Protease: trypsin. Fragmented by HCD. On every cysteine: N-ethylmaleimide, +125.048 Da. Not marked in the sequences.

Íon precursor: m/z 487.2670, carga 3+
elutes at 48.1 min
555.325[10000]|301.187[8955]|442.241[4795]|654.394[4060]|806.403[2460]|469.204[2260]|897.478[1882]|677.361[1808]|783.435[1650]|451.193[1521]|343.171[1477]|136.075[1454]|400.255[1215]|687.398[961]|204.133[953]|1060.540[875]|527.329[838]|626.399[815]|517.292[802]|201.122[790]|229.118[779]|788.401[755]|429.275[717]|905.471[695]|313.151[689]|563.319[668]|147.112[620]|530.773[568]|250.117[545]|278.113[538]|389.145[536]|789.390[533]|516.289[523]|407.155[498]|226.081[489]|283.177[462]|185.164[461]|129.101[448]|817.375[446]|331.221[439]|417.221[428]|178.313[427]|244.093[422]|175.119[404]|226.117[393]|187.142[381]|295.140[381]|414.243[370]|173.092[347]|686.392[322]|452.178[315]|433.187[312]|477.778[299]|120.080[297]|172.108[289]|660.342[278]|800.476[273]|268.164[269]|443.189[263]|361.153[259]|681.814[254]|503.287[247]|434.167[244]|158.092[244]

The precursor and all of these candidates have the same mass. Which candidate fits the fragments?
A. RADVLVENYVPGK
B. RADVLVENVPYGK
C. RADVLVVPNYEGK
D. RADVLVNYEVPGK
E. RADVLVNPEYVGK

RADVLVENYVPGK, choice A.

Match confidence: confident, 99%
Labelled peaks:
- y1-H2O, 129.10
- imm. Y, 136.08
- y1, 147.11
- int VE-CO, 201.12
- y2, 204.13
- int EN-H2O, 226.08
- int VE, 229.12
- int EN, 244.09
- int NY-CO, 250.12
- int NY, 278.11
- y3-H2O, 283.18
- y3, 301.19
- b3, 343.17
- int ENY-H2O, 389.15
- y4, 400.26
- int ENY, 407.16
- a4, 414.24
- b4, 442.24
- a5, 527.33
- b9++, 530.77
- b5, 555.33
- y5, 563.32
- a6, 626.40
- b6, 654.39
- y6, 677.36
- b7, 783.44
- y7, 806.40
- b8, 897.48
- y8, 905.47
- b9, 1060.54